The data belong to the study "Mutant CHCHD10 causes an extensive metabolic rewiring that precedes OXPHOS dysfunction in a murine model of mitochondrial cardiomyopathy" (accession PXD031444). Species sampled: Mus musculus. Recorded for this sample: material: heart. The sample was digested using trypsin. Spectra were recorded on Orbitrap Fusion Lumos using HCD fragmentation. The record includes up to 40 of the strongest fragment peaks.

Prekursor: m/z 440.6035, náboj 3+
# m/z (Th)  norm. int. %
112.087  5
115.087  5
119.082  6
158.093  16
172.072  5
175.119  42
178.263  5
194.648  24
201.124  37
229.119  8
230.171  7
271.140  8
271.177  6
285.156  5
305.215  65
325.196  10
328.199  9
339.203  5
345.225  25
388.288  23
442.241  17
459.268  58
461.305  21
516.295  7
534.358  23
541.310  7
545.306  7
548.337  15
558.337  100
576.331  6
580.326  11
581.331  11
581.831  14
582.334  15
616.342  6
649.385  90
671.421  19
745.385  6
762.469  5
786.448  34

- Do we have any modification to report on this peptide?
  Yes, report a TMTpro tag on K2.

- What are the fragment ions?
  - 112.087: imm(R-NH3)
- 158.093: y1-NH3+
- 172.072: internal NG
- 175.119: y1+
- 201.124: internal DI-CO
- 229.119: internal DI
- 271.140: internal VNG
- 271.177: y2-NH3+
- 285.156: internal NGL
- 305.215: cleaved tag
- 325.196: b3++
- 328.199: y3-NH3+
- 345.225: y3+
- 442.241: y4-NH3+
- 459.268: y4+
- 534.358: b2+
- 541.310: y5-NH3+
- 548.337: internal K(tmtpro)D
- 558.337: y5+
- 649.385: b3+
- 671.421: y6+
- 762.469: b4+
- 786.448: y7+

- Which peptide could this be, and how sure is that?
  - TK(tmtpro)DIVNGLR: firm

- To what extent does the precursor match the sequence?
  Referenced to the computed m/z of 440.6037, the error is -0.5 ppm.

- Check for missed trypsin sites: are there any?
  Yes, 1; the enzyme did not cut after K2.